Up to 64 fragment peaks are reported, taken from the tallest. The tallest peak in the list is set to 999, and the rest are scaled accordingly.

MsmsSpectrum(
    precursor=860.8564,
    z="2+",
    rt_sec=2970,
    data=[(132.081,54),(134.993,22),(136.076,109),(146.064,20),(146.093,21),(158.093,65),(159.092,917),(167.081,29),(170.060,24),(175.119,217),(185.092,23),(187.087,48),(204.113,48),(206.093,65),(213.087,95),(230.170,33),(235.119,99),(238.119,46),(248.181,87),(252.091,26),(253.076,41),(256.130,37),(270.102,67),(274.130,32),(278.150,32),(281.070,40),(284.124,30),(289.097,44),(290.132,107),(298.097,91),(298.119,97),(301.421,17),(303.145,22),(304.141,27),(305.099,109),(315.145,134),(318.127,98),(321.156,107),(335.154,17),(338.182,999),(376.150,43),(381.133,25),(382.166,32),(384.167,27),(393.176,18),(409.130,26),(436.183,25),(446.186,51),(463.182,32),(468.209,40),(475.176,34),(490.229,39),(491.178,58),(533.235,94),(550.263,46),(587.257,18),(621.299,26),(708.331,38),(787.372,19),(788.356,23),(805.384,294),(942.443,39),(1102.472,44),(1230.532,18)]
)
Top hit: [+42.0106]-MMWQC[+57.0215]HPSAPDYR
Match probability: 0.99
Bonds covered: 10 of 12
Precursor neutral mass: 1719.698 Da
Ions assigned:
imm(Y)	136.076
a(1)	146.064
y(1)-NH3	158.093
imm(W)	159.092
int PS-H2O	167.081
y(1)	175.119
int PS	185.092
int PD	213.087
int HP	235.119
int PSA-H2O	238.119
int PSA	256.130
int C[+57.0215]H-CO	270.102
int APD	284.124
int QC[+57.0215]	289.097
int MW-CO	290.132
int C[+57.0215]H	298.097
b(2)	305.099
int WQ	315.145
int MW	318.127
y(2)-NH3	321.156
y(2)	338.182
int PDY	376.150
y(3)-NH3	436.183
int MWQ	446.186
a(3)	463.182
int PSAPD	468.209
int WQC[+57.0215]	475.176
b(3)	491.178
y(4)-NH3	533.235
y(4)	550.263
y(5)	621.299
y(6)	708.331
y(7)-H2O	787.372
y(7)-NH3	788.356
y(7)	805.384
y(8)	942.443
y(9)	1102.472
y(10)	1230.532

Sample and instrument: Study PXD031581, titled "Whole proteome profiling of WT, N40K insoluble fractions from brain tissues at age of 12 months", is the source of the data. The analysed material came from Mus musculus. Sample details: run type: fraction series; material: hippocampus; time: 12 months of age; extract: RIPA-insoluble fraction (8 M urea, 2% SDS); tmt mix: wild type and N40K transgenic; fraction: 35. Proteolysis: trypsin. Precursors were fragmented using HCD; instrument: Q Exactive HF.